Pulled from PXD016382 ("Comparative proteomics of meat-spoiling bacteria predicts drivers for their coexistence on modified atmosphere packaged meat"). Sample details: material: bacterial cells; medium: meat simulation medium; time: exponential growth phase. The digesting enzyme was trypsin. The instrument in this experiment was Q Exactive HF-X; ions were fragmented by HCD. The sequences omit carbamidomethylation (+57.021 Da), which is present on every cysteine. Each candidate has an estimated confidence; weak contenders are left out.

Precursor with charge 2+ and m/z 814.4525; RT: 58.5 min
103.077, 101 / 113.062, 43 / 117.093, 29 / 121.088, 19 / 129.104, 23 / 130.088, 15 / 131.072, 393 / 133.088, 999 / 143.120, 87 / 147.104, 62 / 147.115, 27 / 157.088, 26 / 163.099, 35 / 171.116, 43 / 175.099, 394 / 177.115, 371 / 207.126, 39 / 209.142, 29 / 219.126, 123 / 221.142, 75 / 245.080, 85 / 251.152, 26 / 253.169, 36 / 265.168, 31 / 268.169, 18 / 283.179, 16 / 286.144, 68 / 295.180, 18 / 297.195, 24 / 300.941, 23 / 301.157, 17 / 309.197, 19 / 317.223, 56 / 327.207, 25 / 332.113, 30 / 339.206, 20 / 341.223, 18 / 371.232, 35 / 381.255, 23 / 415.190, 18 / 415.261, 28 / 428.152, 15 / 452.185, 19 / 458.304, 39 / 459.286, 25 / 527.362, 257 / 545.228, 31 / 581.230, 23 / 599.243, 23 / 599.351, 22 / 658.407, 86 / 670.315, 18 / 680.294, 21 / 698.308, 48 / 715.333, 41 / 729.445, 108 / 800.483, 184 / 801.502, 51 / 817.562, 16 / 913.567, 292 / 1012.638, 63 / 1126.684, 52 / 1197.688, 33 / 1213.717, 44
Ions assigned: y1-H2O (129.104), y1-NH3 (130.088), a2 (143.120), y1 (147.115), b2 (171.116), int PIG (268.169), b3 (286.144), int SNV (301.157), y3 (317.223), int NVL (327.207), int DES (332.113), int PIGI (381.255), b4 (415.190), y5 (527.362), b6-NH3 (599.243), y6 (658.407), b7-NH3 (698.308), b7 (715.333), y7 (729.445), y8 (800.483), y9 (913.567), y10 (1012.638), y11 (1126.684), y12 (1213.717)
Assignment: GIDESNVLAAMPIGIK, probability 0.99
Modified residues: none
Calculated mass: 1626.8651 Da
Matched intensity: 32%
Backbone bonds with an ion: 12 of 15
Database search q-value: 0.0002
Protein match: Glutamyl-tRNA(Gln) amidotransferase subunit A (gatA, A0A5F0MIG2)
Protein positions: 62-77
Taxon: Carnobacterium divergens
Measured neutral mass: 1626.890 Da
Stretches of unproven order: G1-I2, P12-I13, G14-I15